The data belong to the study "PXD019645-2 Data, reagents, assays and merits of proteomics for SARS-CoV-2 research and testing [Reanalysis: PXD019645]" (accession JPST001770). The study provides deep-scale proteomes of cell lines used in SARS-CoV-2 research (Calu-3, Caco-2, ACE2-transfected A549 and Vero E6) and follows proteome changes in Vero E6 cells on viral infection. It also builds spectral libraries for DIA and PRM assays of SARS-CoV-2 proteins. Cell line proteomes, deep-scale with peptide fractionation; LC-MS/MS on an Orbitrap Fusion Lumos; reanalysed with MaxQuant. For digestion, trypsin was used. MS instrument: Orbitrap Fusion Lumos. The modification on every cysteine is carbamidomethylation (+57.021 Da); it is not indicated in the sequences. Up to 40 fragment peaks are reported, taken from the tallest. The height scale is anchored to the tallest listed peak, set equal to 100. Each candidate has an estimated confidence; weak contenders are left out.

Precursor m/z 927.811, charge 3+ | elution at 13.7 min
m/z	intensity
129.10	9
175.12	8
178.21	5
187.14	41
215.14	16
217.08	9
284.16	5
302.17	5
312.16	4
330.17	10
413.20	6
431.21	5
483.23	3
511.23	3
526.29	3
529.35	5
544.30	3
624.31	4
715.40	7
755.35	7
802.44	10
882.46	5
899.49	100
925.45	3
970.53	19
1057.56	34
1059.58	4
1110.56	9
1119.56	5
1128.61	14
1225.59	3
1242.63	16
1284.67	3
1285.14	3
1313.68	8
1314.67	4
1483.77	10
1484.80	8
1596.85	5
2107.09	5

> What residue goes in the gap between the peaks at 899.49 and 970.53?
The gap equals 71.04 and corresponds to alanine (A), which has a residue mass of 71.04.

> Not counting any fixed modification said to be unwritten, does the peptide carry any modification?
No, nothing to report.

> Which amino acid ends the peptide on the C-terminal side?
R, that is, arginine.

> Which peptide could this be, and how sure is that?
TLSELMSQTGHLGLANASAPSGEQLLR
Confidence: 0.99
Runners-up: none in contention

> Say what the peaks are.
  175.12 y1
  187.14 a2
  215.14 b2
  217.08 SE internal
  284.16 b3-18
  302.17 b3
  312.16 LSE-18 internal
  330.17 LSE internal
  413.20 b4-18
  431.21 b4
  526.29 b5-18
  529.35 y4
  544.30 b5
  715.40 y6
  802.44 y7
  882.46 y8-17
  899.49 y8
  970.53 y9
  1057.56 y10
  1110.56 y22-18^2+
  1119.56 y22^2+
  1128.61 y11
  1242.63 y12
  1313.68 y13
  1483.77 y15
  1596.85 y16
  2107.09 y21

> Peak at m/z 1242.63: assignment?
m/z 1242.63 represents y12, namely the last 12 residues (NASAPSGEQLLR), charge 1+.

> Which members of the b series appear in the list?
b2, b3, b4 and b5.